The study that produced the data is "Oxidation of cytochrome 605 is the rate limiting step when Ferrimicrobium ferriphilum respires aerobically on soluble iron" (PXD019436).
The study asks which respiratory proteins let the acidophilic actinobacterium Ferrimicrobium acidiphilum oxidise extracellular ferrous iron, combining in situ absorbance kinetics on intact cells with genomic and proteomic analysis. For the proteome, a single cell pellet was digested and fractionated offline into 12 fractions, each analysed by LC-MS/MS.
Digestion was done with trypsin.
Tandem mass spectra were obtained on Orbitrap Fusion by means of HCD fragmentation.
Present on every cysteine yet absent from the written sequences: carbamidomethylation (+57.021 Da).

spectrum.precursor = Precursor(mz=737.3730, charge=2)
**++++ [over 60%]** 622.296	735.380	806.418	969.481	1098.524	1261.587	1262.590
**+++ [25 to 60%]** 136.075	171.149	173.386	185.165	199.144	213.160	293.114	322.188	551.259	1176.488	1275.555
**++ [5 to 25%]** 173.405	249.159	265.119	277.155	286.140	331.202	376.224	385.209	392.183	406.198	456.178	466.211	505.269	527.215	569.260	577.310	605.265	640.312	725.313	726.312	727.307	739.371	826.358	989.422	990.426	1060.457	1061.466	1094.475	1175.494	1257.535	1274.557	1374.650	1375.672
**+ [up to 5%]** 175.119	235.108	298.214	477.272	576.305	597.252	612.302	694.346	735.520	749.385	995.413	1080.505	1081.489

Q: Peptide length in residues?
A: The peptide is 12 residues long.

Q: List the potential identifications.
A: VLYEYALANDFR
Posterior probability: 99%

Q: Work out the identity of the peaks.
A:
| m/z | ion |
|---|---|
| 969.481 | y8 |
| 1262.590 | y10 isotope |
| 806.418 | y7 |
| 622.296 | y5 |
| 1261.587 | y10 |
| 735.380 | y6 |
| 1098.524 | y9 |
| 213.160 | b2 |
| 185.165 | a2 |
| 322.188 | y2 |
| 293.114 | internal-YE |
| 136.075 | Imm-Y |
| 551.259 | y4 |
| 265.119 | internal-YE-28 |
| 376.224 | b3 |
| 456.178 | internal-YEY |
| 505.269 | b4 |
| 739.371 | b6 |
| 406.198 | internal-LYE |
| 277.155 | internal-LY |
| 569.260 | internal-LYEY |
| 527.215 | internal-YEYA |
| 249.159 | internal-LY-28 |
| 605.265 | y5-17 |
| 1081.489 | y9-17 |
| 477.272 | a4 |
| 175.119 | y1 |
| 235.108 | internal-YA |
| 1080.505 | y9-18 |